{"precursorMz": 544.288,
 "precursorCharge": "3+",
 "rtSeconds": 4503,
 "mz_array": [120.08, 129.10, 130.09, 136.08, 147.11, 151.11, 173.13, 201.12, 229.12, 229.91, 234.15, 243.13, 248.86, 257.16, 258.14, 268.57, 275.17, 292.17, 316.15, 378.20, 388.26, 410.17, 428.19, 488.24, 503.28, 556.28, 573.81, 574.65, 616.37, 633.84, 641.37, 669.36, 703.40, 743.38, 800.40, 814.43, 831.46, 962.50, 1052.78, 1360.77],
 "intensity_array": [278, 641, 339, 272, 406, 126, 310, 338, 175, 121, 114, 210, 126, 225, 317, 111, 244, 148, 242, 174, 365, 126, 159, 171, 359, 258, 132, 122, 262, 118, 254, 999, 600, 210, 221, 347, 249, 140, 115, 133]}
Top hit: KYTYLMQSLDIQK [secure]
Modifications: none | Calculated monoisotopic mass: 1629.8436 Da | Intensity explained: 77% | Cleavages seen: 10 of 12 | Organism: Trichoplusia ni | Precursor neutral mass: 1629.842 Da | Order not fixed by the main ion series: K1-Y2, T3-Y4
Assignments:
y1 +K	147.11
y2 +Q	275.17
y3 +I	388.26
y4 +D	503.28
y5 +L	616.37
y6 +S	703.40
y7 +Q	831.46
y8 +M	962.50
b2 +KY	292.17
b4 +TY	556.28
b5 +L	669.36
b6 +M	800.40
y1-H2O	129.10
y1-NH3	130.09
y2-H2O	257.16
y2-NH3	258.14
y7-NH3	814.43
a5	641.37
SL-CO internal	173.13
SL internal	201.12
LD internal	229.12
SLD internal	316.15
TYL internal	378.20
immonium Y	136.08

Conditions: Species of origin: Trichoplusia ni. Sample conditions: strain: High Five cells; material: purified recombinant human UBR4/KCMF1/CALM1 complex with copurified insect proteins; extract: HisTrap affinity and size-exclusion purification. Proteolytic enzyme: trypsin. Spectra were acquired by HCD fragmentation; the instrument was Orbitrap Exploris 480.